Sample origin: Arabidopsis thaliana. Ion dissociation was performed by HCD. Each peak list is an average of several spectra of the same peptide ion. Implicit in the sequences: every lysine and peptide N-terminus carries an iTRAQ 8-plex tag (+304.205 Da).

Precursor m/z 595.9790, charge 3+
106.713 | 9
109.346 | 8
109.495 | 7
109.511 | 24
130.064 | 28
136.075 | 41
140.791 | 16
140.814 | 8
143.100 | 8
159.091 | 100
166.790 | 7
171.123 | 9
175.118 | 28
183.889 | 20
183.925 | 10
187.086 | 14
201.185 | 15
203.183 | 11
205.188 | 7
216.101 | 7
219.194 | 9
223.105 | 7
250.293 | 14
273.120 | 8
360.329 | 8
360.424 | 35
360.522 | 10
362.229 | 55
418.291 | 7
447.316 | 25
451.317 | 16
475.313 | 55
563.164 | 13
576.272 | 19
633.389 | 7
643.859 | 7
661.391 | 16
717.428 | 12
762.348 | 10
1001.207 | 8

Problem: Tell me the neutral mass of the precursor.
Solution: Evaluating 3 × (m/z − 1.00728) gives 1784.915 Da.

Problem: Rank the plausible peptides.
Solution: GIWISYWSQADR
Conf.: confident, 99%
Not ruled out: none

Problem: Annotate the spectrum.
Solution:
Imm-Y 136.075
Imm-W 159.091
y1 175.118
y2-NH3 273.120
b1 362.229
a2 447.316
b2 475.313
y5 576.272
a3 633.389
b3 661.391
y6 762.348